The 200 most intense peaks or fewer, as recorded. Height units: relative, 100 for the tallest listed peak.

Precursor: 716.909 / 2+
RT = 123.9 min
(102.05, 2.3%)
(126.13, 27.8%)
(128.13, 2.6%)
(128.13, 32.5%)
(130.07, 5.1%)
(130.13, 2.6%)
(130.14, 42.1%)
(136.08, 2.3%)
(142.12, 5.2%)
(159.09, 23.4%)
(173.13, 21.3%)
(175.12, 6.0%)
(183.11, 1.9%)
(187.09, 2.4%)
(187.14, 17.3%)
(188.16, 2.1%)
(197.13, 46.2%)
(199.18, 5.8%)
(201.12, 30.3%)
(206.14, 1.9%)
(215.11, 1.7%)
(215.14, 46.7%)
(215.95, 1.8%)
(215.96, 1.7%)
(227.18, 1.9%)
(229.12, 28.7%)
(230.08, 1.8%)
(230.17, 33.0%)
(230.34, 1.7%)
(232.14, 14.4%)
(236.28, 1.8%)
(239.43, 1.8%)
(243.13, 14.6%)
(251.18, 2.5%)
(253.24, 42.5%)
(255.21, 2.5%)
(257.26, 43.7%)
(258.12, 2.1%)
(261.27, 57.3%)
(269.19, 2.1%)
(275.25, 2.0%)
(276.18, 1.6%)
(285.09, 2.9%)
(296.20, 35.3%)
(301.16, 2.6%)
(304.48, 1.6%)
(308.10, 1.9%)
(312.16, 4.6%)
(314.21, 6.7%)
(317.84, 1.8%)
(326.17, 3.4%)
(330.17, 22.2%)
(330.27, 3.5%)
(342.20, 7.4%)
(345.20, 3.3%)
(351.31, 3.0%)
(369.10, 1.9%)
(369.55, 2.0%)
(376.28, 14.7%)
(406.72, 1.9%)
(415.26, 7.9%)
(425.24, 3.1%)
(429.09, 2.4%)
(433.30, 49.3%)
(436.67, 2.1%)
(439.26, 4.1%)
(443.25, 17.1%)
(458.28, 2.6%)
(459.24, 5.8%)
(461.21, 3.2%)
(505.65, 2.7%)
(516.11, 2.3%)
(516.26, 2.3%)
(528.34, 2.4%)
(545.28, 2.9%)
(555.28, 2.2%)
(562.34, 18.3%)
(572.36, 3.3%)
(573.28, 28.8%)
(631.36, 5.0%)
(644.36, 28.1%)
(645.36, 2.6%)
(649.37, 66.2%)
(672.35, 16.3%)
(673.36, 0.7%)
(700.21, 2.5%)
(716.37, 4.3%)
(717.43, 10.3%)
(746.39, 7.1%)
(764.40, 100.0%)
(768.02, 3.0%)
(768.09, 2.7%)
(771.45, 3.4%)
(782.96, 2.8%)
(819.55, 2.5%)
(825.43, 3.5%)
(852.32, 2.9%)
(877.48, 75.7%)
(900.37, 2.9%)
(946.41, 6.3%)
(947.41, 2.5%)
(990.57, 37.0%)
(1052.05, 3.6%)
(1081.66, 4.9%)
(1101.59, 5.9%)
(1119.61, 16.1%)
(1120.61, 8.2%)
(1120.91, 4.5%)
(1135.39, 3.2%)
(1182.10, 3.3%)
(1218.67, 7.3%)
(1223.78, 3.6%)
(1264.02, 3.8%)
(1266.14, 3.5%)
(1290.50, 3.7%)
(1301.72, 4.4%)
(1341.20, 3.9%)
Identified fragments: y1 +K(tmt) at 376.28 | y2 +G at 433.30 | y3 +E at 562.34 | y4 +S at 649.37 | y5 +D at 764.40 | y6 +L at 877.48 | y7 +L at 990.57 | y8 +E at 1119.61 | y9 +V at 1218.67 | b2 +IT at 215.14 | b3 +V at 314.21 | b4 +E at 443.25 | y4-H2O at 631.36 | y5-H2O at 746.39 | y8-H2O at 1101.59 | y10-H2O at 1301.72 | b2-H2O at 197.13 | b3-H2O at 296.20 | b4-H2O at 425.24 | a2 at 187.14 | a4 at 415.26 | internal TV-CO at 173.13 | internal TV-H2O at 183.11 | internal LL-CO at 199.18 | internal TV at 201.12 | internal LL at 227.18 | internal VE at 229.12 | internal EL at 243.13 | internal TVE-H2O at 312.16 | internal TVE at 330.17 | internal VEL at 342.20 | Imm-E at 102.05 | tag ion at 230.17 | reporter at 126.13 | reporter at 128.13 | reporter at 128.13 | reporter at 130.13 | reporter at 130.14
Peptide call: ITVELLDSEGK(tmt)
P(correct): 99%
PTMs: a TMT 6/10/11-plex tag on K11
Elemental formula: C60[13C]4H110N13[15N]O22
Theoretical neutral mass: 1431.8024 Da
Explained intensity: 65%
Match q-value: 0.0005

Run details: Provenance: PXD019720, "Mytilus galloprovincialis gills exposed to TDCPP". Species: Mytilus galloprovincialis. Experimental condition: run type: fraction series; material: gills; mixed conditions: control, solvent control (acetone) and TDCPP 10 µg/L at 7 and 28 days; extract: high pH reversed-phase peptide fraction; fraction: fraction 2. Proteins were digested with trypsin. The measurements were made on LTQ Orbitrap Elite.